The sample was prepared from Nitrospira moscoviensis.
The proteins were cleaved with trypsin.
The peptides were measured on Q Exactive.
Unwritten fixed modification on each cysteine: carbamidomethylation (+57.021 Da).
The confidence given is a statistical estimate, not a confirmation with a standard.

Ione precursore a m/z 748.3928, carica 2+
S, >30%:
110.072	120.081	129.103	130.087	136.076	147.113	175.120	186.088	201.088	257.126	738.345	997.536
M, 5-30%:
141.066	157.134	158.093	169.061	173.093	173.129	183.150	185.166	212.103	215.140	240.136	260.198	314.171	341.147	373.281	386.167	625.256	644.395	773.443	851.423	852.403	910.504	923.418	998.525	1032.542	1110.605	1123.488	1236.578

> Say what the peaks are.
immonium H at 110.07 | y1-H2O at 129.10 | y1-NH3 at 130.09 | y1 at 147.11 | a2 at 158.09 | b2-NH3 at 169.06 | internal AE-CO at 173.09 | b2 at 186.09 | internal AE at 201.09 | b3 at 257.13 | y2 at 260.20 | internal AEI at 314.17 | y3 at 373.28 | b4 at 386.17 | y6 at 644.40 | y7 at 773.44 | y8 at 910.50 | b9 at 923.42 | y9 at 997.54 | y10 at 1110.61 | b11 at 1123.49 | b12 at 1236.58

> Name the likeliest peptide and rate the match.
{"ANAEISHEAAELLK": "99%"}

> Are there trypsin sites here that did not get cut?
No site was missed.